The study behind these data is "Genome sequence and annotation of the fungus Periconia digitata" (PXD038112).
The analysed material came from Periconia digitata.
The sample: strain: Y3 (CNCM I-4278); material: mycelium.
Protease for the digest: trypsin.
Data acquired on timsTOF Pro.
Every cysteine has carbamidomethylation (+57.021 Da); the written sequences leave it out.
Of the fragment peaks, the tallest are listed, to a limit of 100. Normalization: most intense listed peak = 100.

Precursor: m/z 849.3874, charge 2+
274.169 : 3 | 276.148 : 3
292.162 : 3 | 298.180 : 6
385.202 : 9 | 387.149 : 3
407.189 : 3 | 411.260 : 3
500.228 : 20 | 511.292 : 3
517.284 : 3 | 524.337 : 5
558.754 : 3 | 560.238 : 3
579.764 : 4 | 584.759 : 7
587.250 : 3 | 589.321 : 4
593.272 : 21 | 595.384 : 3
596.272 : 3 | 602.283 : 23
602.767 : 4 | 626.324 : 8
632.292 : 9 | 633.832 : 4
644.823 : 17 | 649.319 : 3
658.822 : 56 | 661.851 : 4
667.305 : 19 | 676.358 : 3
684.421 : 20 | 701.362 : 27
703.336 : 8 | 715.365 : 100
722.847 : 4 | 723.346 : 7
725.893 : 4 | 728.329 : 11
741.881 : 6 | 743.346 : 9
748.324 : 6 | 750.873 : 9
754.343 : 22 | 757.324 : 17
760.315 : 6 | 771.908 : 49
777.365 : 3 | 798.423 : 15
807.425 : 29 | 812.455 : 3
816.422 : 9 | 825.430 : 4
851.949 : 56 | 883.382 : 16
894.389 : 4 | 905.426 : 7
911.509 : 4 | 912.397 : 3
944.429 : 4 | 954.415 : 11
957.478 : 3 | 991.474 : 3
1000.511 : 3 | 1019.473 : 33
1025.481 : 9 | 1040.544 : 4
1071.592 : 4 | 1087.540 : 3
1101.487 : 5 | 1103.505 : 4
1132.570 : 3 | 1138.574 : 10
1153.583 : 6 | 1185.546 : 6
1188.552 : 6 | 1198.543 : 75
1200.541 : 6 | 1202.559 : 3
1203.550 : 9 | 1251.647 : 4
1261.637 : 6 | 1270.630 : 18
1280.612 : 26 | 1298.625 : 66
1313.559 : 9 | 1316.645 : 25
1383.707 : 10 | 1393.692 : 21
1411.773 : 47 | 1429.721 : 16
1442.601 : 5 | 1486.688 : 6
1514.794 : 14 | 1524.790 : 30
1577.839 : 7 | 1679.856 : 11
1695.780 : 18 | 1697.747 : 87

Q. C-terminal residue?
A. K = lysine.

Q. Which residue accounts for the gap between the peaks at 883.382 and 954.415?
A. The gap equals 71.033 and corresponds to alanine (A), which has a residue mass of 71.037.

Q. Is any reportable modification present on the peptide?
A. No, there is none to report.

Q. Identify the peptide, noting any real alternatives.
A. AIAEDPFAESPYMEK, probability 99%

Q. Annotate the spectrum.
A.
- y2, 276.148
- b4, 385.202
- y3, 407.189
- b5, 500.228
- y5, 667.305
- y13-18^2, 748.324
- y6, 754.343
- y13^2, 757.324
- y7, 883.382
- b9, 944.429
- y8, 954.415
- y9, 1101.487
- y10, 1198.543
- y11, 1313.559
- y12, 1442.601
- p, 1697.747

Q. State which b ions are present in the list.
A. b4, b5 and b9.

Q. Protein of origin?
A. Protein phosphatase (PDIGIT_LOCUS2094, A0A9W4U645), residues 360 to 374.

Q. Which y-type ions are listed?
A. y2, y3, y5, y6, y7, y8, y9, y10, y11, y12 and y13.